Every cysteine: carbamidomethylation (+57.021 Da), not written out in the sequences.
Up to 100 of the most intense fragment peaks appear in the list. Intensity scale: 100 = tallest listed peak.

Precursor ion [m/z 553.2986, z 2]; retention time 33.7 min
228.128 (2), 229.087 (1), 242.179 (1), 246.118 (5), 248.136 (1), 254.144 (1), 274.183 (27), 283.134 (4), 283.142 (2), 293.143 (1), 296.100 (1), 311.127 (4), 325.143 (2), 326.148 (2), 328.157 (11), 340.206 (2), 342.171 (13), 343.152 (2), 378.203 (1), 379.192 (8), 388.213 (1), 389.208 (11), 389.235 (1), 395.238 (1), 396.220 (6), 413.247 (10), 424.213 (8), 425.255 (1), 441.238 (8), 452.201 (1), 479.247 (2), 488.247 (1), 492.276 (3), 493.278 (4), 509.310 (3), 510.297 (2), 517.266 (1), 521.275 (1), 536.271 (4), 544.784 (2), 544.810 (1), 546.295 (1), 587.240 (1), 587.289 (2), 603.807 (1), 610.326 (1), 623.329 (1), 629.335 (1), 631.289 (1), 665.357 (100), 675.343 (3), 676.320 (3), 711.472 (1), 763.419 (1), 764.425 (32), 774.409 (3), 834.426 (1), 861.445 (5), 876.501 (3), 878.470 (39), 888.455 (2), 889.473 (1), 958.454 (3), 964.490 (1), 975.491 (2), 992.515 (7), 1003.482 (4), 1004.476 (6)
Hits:
1. LNNVLYDVR (confident)
Molecular formula: C49H80N14O15
Mass error: -9.1 ppm
Cleavages seen: 6 of 8
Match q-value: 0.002
Measured neutral mass: 1104.583 Da
Annotated peaks:
228.13	b2
274.18	y2
325.14	b3-NH3
328.16	int(NNV)
342.17	b3
389.21	y3
413.25	a4
424.21	b4-NH3
441.24	b4
488.25	y8-NH3 2+
544.78	parent-NH3 2+
665.36	y5
764.43	y6
861.45	y7-NH3
878.47	y7
975.49	y8-NH3
992.52	y8

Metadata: Protease: trypsin.